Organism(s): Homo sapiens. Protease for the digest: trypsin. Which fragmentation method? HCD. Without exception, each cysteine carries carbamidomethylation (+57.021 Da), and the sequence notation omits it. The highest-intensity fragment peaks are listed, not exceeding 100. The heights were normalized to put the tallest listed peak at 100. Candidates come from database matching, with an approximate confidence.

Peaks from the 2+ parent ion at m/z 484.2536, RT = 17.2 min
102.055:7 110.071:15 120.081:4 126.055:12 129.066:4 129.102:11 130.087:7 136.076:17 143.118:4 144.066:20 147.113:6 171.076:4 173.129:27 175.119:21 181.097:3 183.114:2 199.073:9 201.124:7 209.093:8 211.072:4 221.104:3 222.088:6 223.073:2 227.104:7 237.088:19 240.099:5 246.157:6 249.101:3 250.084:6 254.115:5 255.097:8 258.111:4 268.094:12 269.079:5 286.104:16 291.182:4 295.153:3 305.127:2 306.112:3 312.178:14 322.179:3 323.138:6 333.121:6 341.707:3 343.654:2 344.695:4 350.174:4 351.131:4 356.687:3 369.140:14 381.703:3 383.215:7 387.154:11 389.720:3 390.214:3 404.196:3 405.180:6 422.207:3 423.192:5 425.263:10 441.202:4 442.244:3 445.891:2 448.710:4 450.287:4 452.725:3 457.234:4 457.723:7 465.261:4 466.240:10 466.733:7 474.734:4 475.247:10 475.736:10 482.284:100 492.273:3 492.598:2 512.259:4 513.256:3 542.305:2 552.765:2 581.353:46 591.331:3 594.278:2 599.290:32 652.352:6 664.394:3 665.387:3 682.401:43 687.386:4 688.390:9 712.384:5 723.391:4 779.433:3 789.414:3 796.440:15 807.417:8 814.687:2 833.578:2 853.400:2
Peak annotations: 102.06 is imm(E), 110.07 is imm(H), 144.07 is a1, 173.13 is int(TV-CO), 175.12 is y1, 183.11 is int(TV-H2O), 201.12 is int(TV), 258.11 is a2, 268.09 is b2-H2O, 269.08 is b2-NH3, 286.10 is b2, 291.18 is y5²⁺, 295.15 is y2-NH3, 312.18 is y2, 341.71 is y6²⁺, 369.14 is b3-H2O, 387.15 is b3, 389.72 is y7-H2O²⁺, 390.21 is y7-NH3²⁺, 425.26 is y3, 465.26 is y4-NH3, 475.25 is parent-H2O²⁺, 475.74 is parent-NH3²⁺, 482.28 is y4, 581.35 is y5, 664.39 is y6-H2O, 682.40 is y6, 796.44 is y7
Best candidate: (+42.01)-ENTVGLHR
Confidence: 0.99
Other possibilities: nothing close
Chemical formula: C40H66N14O14
Share of listed intensity explained: 53%
Bond coverage: 7 of 7
Organism: Homo sapiens